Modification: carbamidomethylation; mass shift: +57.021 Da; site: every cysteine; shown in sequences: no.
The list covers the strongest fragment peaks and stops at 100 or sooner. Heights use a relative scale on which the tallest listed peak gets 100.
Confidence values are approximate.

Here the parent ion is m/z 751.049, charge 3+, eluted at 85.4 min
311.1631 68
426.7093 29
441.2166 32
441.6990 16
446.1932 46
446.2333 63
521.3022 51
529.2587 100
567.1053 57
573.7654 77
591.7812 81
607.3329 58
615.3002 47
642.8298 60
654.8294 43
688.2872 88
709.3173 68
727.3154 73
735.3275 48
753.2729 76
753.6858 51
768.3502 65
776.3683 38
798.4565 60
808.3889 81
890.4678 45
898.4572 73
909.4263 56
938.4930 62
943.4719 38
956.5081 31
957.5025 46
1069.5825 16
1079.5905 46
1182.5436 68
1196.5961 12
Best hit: EQVTALLNSIWSTVCSDISK (confidence 90%)
Modified residues: only the fixed ones | Theoretical neutral mass: 2250.1202 Da | Bond coverage: 6 of 19 | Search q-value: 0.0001 | Neutral mass: 2250.125 Da
Ions assigned: 529.2587 [b5], 591.7812 [y10++], 709.3173 [y6], 808.3889 [y7], 909.4263 [y8], 938.4930 [b9-H2O], 956.5081 [b9], 1069.5825 [b10], 1182.5436 [y10]

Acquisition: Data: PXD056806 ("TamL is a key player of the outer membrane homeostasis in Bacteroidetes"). Species sampled: Flavobacterium johnsoniae. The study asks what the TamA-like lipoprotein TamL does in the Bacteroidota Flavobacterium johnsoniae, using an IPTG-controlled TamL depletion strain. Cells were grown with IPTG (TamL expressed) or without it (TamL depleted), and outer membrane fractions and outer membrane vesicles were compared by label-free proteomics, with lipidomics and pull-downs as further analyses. Recorded for this sample: medium: CYE medium. Peptides were generated by digestion with trypsin. Instrument used: timsTOF Pro.